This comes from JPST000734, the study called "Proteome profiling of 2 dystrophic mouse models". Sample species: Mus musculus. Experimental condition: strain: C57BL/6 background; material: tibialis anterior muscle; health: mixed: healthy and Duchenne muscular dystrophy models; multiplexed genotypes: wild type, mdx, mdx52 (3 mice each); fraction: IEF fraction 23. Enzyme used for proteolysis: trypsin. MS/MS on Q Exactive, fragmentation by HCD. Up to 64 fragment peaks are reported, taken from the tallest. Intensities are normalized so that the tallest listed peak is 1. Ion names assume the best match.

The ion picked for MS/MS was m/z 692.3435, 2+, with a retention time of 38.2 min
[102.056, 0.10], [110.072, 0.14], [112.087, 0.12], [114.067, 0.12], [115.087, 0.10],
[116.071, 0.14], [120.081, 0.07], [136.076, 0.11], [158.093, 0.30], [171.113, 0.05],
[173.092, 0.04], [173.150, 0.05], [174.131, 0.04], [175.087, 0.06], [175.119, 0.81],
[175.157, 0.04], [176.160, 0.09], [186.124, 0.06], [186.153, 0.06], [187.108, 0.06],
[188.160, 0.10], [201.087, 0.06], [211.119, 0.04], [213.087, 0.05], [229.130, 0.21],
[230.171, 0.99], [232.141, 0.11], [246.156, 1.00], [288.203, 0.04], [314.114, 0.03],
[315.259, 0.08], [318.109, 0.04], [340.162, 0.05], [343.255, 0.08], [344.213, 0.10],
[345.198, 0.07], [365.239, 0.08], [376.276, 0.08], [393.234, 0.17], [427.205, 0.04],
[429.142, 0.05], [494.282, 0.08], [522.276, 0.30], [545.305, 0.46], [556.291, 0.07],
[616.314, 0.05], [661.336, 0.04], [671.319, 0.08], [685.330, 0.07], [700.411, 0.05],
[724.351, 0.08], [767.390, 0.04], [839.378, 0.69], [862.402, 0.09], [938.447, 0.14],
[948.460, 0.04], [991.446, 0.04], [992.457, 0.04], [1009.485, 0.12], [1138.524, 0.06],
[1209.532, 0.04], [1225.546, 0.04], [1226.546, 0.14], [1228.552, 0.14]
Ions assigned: 175.119 is y1, 246.156 is y2, 545.305 is y5, 862.402 is y7, 991.446 is y8, 393.234 is b1, 522.276 is b2, 724.351 is b3, 839.378 is b4, 938.447 is b5, 1009.485 is b6, 1138.524 is b7, 158.093 is y1-17, 229.130 is y2-17, 365.239 is a1, 494.282 is a2, 171.113 is int VA, 173.092 is int AE-28, 201.087 is int AE, 318.109 is int W[+15.9949]D, 102.056 is Imm-E, 112.087 is Imm-R-17, 136.076 is Imm-Y, 230.171 is whole tag, 992.457 is y8 isotope
Putative peptide: [+229.1629]-YEW[+15.9949]DVAEAR - fairly confident, 90%
Modified residues: a TMT 6/10/11-plex tag on the N-terminus and oxidation on W3
Chemical formula: C59[13C]4H91N14[15N]O20
Theoretical neutral mass: 1382.6669 Da
Bonds covered: 8 of 8
Measured neutral mass: 1382.672 Da